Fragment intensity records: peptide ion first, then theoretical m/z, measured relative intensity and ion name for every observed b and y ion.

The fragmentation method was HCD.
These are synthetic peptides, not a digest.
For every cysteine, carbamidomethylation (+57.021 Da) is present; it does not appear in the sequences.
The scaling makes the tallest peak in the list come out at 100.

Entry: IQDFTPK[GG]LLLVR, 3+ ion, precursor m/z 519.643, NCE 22
175.119	6	y_1
242.150	33	b_2
250.681	1	y_4 2+
274.187	9	y_2
307.223	2	y_5 2+
357.177	8	b_3
387.271	28	y_3
428.292	2	y_6 2+
472.745	8	b_7 2+
476.819	100	y_7 2+
500.355	39	y_4
504.245	7	b_4
527.343	18	y_8 2+
529.287	5	b_8 2+
585.830	4	b_9 2+
600.877	8	y_9 2+
605.293	26	b_5
613.440	38	y_5
642.372	1	b_10 2+
658.390	65	y_10 2+
702.346	2	b_6
722.420	27	y_11 2+
855.577	3	y_6
944.484	3	b_7
952.630	10	y_7
1053.678	2	y_8
1057.568	2	b_8

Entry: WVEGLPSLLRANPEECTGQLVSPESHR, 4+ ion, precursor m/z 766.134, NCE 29
175.119	10	y_1
286.155	31	b_2
312.178	2	y_2
313.156	16	y_5 2+
356.672	15	y_6 2+
399.210	14	y_3
406.206	4	y_7 2+
415.198	6	b_3
462.749	5	y_8 2+
472.219	7	b_4
526.778	1	y_9 2+
528.253	4	y_4
555.289	5	y_10 2+
585.303	11	b_5
605.812	2	y_11 2+
625.305	56	y_5
668.872	3	b_12 2+
685.828	4	y_12 2+
712.337	100	y_6
727.355	2	y_19 3+
750.349	1	y_13 2+
781.920	1	b_14 2+
811.406	82	y_7
826.412	20	y_22 3+
846.441	3	b_15 2+
863.397	8	y_15 2+
864.106	2	y_23 3+
883.113	3	y_24 3+
924.490	35	y_8
926.128	11	y_25 3+
926.457	17	b_16 2+
959.150	2	y_26 3+
976.980	2	b_17 2+
1005.491	3	b_18 2+
1033.987	4	y_18 2+
1052.548	13	y_9
1069.520	3	b_19 2+
1090.529	3	y_19 2+
1109.570	17	y_10
1190.587	2	y_21 2+
1210.617	6	y_11
1239.114	18	y_22 2+
1267.639	2	b_23 2+
1370.648	5	y_12
1499.691	2	y_13
1725.786	1	y_15

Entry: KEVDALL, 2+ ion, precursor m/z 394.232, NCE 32
132.102	100	y_1
245.186	6	y_2
258.145	16	b_2
357.213	21	b_3
472.240	23	b_4
543.277	69	b_5
656.361	17	b_6

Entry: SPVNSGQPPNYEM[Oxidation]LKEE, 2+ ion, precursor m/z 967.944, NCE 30
185.092	21	b_2
284.160	20	b_3
398.203	24	b_4
405.198	22	y_3
485.235	16	b_5
518.282	7	y_4
542.257	11	b_6
633.290	8	y_10 2+
665.317	10	y_5
670.315	48	b_7
794.360	7	y_6
1168.519	10	y_9
1265.572	100	y_10
1450.652	4	y_12
1537.684	4	y_13